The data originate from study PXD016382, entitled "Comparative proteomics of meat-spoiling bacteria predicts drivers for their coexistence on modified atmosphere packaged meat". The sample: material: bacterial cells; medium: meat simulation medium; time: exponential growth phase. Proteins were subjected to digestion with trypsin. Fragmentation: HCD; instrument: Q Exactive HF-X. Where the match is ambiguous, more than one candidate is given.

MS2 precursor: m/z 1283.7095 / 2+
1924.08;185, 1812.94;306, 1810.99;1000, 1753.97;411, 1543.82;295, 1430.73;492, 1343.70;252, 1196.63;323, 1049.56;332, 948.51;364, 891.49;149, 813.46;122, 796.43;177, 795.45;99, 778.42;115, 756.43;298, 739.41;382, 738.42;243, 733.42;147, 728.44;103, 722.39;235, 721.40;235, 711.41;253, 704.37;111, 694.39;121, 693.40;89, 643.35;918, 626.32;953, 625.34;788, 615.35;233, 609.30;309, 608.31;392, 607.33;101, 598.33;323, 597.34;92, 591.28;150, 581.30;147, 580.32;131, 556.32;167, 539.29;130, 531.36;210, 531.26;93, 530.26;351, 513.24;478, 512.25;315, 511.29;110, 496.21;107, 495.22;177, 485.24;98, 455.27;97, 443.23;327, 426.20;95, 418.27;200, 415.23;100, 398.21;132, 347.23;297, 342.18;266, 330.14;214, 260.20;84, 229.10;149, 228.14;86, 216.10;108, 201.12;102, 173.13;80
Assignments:
* 260.20 = y(2) +LK
* 347.23 = y(3) +S
* 418.27 = y(4) +A
* 531.36 = y(5) +L
* 733.42 = y(7) +SD
* 891.49 = y(9) +GT
* 948.51 = y(10) +G
* 1049.56 = y(11) +T
* 1196.63 = y(12) +F
* 1343.70 = y(13) +F
* 1430.73 = y(14) +S
* 1543.82 = y(15) +L
* 1753.97 = y(17) +PI
* 1810.99 = y(18) +G
* 1924.08 = y(19) +I
* 201.12 = b(2) +SL
* 530.26 = b(5) +TNN
* 643.35 = b(6) +L
* 756.43 = b(7) +I
* 813.46 = b(8) +G
* 398.21 = b(4)-H2O
* 512.25 = b(5)-H2O
* 513.24 = b(5)-NH3
* 625.34 = b(6)-H2O
* 626.32 = b(6)-NH3
* 738.42 = b(7)-H2O
* 739.41 = b(7)-NH3
* 795.45 = b(8)-H2O
* 796.43 = b(8)-NH3
* 173.13 = a(2)
* 615.35 = a(6)
* 728.44 = a(7)
* 216.10 = internal-TN
* 228.14 = internal-NL
* 229.10 = internal-NN
* 330.14 = internal-TNN
* 342.18 = internal-NNL
* 443.23 = internal-LTNN
* 455.27 = internal-NNLI
Assignment: SLTNNLIGPILSFFTGGTSDLASLK
ID confidence: confident
PTMs: none
Formula: C116H188N28O37
Monoisotopic mass: 2565.3690 Da
From protein: Large-conductance mechanosensitive channel (mscL, A0A9Q3SWU8)
Observed mass: 2565.404 Da